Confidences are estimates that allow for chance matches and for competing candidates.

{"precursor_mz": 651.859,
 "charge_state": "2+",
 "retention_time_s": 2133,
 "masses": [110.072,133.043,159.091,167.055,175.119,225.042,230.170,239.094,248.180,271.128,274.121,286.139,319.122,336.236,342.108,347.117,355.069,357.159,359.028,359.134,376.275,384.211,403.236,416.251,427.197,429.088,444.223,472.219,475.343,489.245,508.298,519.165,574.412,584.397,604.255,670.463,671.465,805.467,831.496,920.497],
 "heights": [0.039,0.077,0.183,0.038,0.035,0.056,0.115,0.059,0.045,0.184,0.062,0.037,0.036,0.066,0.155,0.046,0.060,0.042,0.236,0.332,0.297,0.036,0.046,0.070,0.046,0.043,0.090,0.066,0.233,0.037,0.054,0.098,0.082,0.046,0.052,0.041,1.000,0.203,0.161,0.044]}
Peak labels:
* 133.04 = C(cam) immonium
* 159.09 = W immonium
* 230.17 = whole tag
* 274.12 = int(LC(cam))
* 286.14 = int(GDL)
* 336.24 = y4(2+)
* 357.16 = int(C(cam)PV)
* 359.13 = b3
* 376.28 = y1
* 416.25 = y5(2+)
* 444.22 = a4
* 472.22 = b4
* 475.34 = y2
* 574.41 = y3
* 671.47 = y4
* 831.50 = y5
Likeliest peptide: WGDLC(cam)PVVK(tmt)
How sure: secure, 99%
Chemical formula: C57[13C]4H96N13[15N]O15S; Matched intensity: 63%

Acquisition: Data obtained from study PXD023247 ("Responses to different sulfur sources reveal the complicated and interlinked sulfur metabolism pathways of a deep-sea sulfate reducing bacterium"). The sample originates from Oceanidesulfovibrio marinus. Recorded for this sample: run type: fraction series; strain: CS1; material: cells. Protease: trypsin. Measured on Q Exactive Plus (HCD).